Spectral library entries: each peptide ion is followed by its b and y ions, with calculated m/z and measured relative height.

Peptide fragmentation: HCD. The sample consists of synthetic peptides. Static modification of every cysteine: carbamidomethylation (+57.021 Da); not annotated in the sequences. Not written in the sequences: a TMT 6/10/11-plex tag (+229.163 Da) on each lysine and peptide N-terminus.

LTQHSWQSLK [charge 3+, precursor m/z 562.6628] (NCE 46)
343.254 31 b1
355.213 13 b4²⁺
376.276 46 y1
398.729 11 b5²⁺
444.302 47 b2
489.360 20 y2
572.361 100 b3
576.392 32 y3
704.450 10 y4
709.419 7 b4
796.451 4 b5
890.530 3 y5
977.562 2 y6

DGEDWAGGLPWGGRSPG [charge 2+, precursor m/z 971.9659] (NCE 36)
173.092 17 y2
260.124 7 y3
345.197 33 b1
402.219 8 b2
416.225 2 y4
473.247 5 y5
530.268 13 y6
531.261 19 b3
646.288 100 b4
716.347 5 y7
813.400 37 y8
832.367 17 b5
842.407 17 b14²⁺
885.924 6 b15²⁺
903.405 14 b6
926.484 4 y9
934.450 1 b16²⁺
960.426 8 b7
983.506 6 y10
1017.448 34 b8
1040.527 16 y11
1111.564 13 y12
1130.532 28 b9
1297.644 42 y13
1412.671 6 y14
1413.664 5 b11
1598.735 11 y16

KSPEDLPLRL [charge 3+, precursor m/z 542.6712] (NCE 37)
132.102 1 y1
288.203 2 y2
294.218 7 b1²⁺
337.734 11 b2²⁺
450.781 8 b4²⁺
498.340 26 y4
508.295 100 b5²⁺
564.837 29 b6²⁺
587.428 2 b1
611.424 28 y5
613.363 7 b7²⁺
669.905 5 b8²⁺
726.451 4 y6
952.546 3 y8
1015.582 1 b5
1039.578 2 y9

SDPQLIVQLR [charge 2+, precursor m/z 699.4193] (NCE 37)
175.119 22 y1
288.203 4 y2
317.202 11 b1
416.262 3 y3
432.229 93 b2
515.330 5 y4
529.282 1 b3
628.414 4 y5
657.341 22 b4
741.498 4 y6
770.425 26 b5
869.557 2 y7
883.509 14 b6
966.609 100 y8
982.577 7 b7
1081.636 3 y9
1110.636 4 b8
1223.720 2 b9

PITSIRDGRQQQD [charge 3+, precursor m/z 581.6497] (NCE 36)
134.045 15 y1
262.103 11 y2
440.307 23 b2
449.290 33 b6²⁺
506.803 100 b7²⁺
535.314 10 b8²⁺
541.355 17 b3
613.364 14 b9²⁺
628.387 46 b4
652.321 12 y11²⁺
677.394 16 b10²⁺
731.343 89 y6
846.370 29 y7